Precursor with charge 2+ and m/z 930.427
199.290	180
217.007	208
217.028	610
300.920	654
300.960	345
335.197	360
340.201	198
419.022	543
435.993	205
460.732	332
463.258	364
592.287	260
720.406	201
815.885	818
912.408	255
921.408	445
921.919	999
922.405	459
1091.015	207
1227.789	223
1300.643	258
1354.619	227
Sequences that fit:
- NDSNEWEQHKEQSTK | 90%
Modified residues: none; Elemental formula: C76H114N24O31; Theoretical neutral mass: 1858.8082 Da; Share of listed intensity explained: 39%; Cleavages seen: 4 of 14; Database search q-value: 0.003; Neutral mass: 1858.839 Da; Residues whose order the peaks leave open: N1-D2, S3-E5, W6-E11, S13-K15
Interpreted peaks:
y3: 335.20
y4: 463.26
y10: 1300.64
y13^2+: 815.89
precursor-H2O^2+: 921.41
precursor-NH3^2+: 921.92

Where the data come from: The sample: material: bacterial cells; medium: meat simulation medium; time: exponential growth phase. Enzyme used for proteolysis: trypsin. Precursors were fragmented using HCD; instrument: Q Exactive HF-X.